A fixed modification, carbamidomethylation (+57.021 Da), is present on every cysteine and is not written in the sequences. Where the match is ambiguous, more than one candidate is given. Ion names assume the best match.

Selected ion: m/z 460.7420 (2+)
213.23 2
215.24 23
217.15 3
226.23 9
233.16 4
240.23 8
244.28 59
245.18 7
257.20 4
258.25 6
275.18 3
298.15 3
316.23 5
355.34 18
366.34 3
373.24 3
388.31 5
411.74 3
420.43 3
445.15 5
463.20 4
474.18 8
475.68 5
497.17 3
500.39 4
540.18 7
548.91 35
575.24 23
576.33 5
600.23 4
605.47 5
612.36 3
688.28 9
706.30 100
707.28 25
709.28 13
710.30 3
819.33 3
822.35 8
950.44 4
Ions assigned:
- y(2) +PK, 244.28
- y(3) +E, 373.24
- y(4) +T, 474.18
- y(5) +T, 575.24
- y(6) +M, 706.30
- y(7) +I, 819.33
- b(2) +TI, 215.24
- y(2)-H2O, 226.23
- y(6)-H2O, 688.28
- y(5) isotope, 576.33
- y(6) isotope, 707.28
Rank 1: TIMTTEPK
Probability correct: 99%
Mods: none
Chemical formula: C39H69N9O14S
Theoretical neutral mass: 919.4685 Da
Backbone bonds with an ion: 6 of 7
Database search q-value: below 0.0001
Neutral mass: 919.469 Da

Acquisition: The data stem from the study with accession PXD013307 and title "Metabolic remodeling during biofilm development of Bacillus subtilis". Sample origin: Bacillus subtilis subsp. subtilis NCIB 3610 = ATCC 6051 = DSM 10. Sample details: strain: NCIB 3610; material: pellicle biofilm cells; time: 32 h. Enzymatic digestion was performed using trypsin. Spectra were acquired by HCD fragmentation. Fragment masses are of low resolution, good to about 0.5 m/z.